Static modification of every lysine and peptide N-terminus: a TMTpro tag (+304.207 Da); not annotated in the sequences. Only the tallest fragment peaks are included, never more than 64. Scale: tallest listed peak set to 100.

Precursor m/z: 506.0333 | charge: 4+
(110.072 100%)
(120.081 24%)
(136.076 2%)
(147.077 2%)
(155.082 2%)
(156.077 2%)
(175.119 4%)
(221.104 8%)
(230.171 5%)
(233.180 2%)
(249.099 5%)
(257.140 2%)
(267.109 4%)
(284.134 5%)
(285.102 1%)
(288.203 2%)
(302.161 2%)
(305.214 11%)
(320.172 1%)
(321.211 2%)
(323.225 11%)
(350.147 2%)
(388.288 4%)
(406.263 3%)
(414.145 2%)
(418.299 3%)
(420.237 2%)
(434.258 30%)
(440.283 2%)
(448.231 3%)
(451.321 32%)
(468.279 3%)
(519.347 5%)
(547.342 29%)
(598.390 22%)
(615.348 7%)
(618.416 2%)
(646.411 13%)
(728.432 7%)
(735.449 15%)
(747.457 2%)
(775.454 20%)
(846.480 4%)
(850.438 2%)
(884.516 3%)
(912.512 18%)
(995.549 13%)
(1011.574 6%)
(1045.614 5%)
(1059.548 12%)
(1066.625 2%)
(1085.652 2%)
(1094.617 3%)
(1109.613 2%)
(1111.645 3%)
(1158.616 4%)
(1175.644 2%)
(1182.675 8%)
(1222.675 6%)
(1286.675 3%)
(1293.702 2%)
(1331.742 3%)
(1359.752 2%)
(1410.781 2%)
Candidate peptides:
1. EIVEHM[Oxidation]VQHFK, probability 99%
Error: -1.0 ppm; Matched intensity: 79%; Observed mass: 2020.104 Da
Labelled peaks: H immonium = 110.072; F immonium = 120.081; internal EH-H2O = 249.099; internal EH = 267.109; internal HM[Oxidation] = 285.102; whole tag = 305.214; a1 = 406.263; internal EHM[Oxidation] = 414.145; b1 = 434.258; y1 = 451.321; a2 = 519.347; b2 = 547.342; y2 = 598.390; a3 = 618.416; b3 = 646.411; y3 = 735.449; a4 = 747.457; b4 = 775.454; y4-NH3 = 846.480; a5 = 884.516; b5 = 912.512; b6-CH4SO = 995.549; y6-CH4SO = 1045.614; b6 = 1059.548; b7-CH4SO = 1094.617; y6 = 1109.613; b7 = 1158.616; y7-CH4SO = 1182.675; b8-CH4SO = 1222.675; b8 = 1286.675; y9-CH4SO = 1410.781

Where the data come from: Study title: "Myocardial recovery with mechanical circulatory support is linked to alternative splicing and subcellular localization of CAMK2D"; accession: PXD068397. Species of origin: Homo sapiens. Protease: trypsin. Spectra were acquired on Q Exactive HF-X. Peaks come from MaxQuant's processed lists, in which most multiply charged fragments are given as 1+.